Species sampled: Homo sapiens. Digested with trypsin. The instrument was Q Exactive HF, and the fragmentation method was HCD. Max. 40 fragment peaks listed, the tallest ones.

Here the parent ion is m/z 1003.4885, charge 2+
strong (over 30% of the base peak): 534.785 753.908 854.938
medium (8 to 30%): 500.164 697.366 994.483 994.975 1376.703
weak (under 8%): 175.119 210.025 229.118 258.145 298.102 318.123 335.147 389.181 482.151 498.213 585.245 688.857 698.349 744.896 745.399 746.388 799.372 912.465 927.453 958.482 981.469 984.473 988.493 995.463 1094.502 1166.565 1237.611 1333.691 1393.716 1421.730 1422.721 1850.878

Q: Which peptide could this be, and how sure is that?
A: [Gln->pyro-Glu]-QADSDIPLDRLTISYC[Carbamidomethyl]R (99%)

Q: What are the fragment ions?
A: 753.908 -> y12 2+ | 534.785 -> y8 2+ | 854.938 -> y14 2+ | 1376.703 -> y11-NH3 | 697.366 -> y11 2+ | 994.975 -> precursor-NH3 2+ | 500.164 -> b5 | 994.483 -> precursor-H2O 2+ | 175.119 -> y1 | 298.102 -> b3 | 688.857 -> y11-NH3 2+ | 912.465 -> y7 | 585.245 -> y4 | 482.151 -> b5-H2O | 799.372 -> y6 | 745.399 -> y12-NH3 2+ | 318.123 -> y2-NH3 | 1166.565 -> y9-NH3 | 1393.716 -> y11 | 744.896 -> y12-H2O 2+ | 1421.730 -> b13 | 229.118 -> internal-DI | 498.213 -> y3 | 1094.502 -> b10 | 335.147 -> y2